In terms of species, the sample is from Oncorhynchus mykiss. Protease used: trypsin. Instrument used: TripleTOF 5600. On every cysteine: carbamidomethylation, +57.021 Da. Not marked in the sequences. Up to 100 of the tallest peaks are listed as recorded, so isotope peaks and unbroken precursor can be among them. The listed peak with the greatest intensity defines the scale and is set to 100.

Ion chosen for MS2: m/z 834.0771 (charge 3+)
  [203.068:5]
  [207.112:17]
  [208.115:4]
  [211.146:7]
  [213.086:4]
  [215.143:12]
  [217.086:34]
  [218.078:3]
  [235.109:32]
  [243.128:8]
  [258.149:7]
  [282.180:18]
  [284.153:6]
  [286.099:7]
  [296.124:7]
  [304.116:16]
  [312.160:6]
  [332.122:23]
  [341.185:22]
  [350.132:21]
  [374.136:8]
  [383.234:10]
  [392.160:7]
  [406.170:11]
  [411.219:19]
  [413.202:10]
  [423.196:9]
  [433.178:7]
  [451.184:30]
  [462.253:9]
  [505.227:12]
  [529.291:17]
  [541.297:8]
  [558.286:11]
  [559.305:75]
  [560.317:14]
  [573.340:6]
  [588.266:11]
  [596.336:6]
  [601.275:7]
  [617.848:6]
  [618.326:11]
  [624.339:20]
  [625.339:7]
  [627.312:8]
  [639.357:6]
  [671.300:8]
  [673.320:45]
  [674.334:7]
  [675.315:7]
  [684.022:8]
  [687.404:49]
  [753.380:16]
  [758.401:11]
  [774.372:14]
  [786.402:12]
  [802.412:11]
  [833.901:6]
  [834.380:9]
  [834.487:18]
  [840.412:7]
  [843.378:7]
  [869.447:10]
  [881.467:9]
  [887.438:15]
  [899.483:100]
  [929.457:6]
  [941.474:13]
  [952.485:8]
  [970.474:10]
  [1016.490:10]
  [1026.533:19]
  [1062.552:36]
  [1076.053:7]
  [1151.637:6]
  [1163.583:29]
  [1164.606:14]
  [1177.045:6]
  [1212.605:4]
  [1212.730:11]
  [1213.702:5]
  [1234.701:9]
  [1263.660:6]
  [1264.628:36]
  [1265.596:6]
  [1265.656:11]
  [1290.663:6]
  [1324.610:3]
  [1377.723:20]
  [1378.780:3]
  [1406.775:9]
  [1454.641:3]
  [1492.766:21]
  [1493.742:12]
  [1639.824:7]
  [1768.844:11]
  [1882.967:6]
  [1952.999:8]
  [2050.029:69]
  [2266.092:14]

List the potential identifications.
FSDTPALEFDLTTYPDKPSVEK (confidence 99%)

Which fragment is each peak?
| m/z | ion |
|---|---|
| 462.253 | y4 |
| 559.305 | y5 |
| 687.404 | y6 |
| 899.483 | y8 |
| 1062.552 | y9 |
| 1163.583 | y10 |
| 1264.628 | y11 |
| 1377.723 | y12 |
| 1492.766 | y13 |
| 1639.824 | y14 |
| 1768.844 | y15 |
| 941.474 | y16++ |
| 1952.999 | y17 |
| 2050.029 | y18 |
| 1076.053 | y19++ |
| 2266.092 | y20 |
| 235.109 | b2 |
| 350.132 | b3 |
| 451.184 | b4 |
| 258.149 | y2-H2O |
| 541.297 | y5-H2O |
| 881.467 | y8-H2O |
| 332.122 | b3-H2O |
| 433.178 | b4-H2O |
| 843.378 | b8-H2O |
| 207.112 | a2 |
| 213.086 | int(PD) |
| 282.180 | int(PAL) |
| 304.116 | int(SDT) |
| 413.202 | int(PSVE) |
| 505.227 | int(LEFD) |
| 673.320 | int(PALEFD) |
| 208.115 | a2 13C |

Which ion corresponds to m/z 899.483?
At m/z 899.483: y8, corresponding to the last 8 residues (PDKPSVEK), charge 1+.

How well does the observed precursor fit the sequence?
From the calculated m/z, 834.0758, an error of +1.5 ppm follows.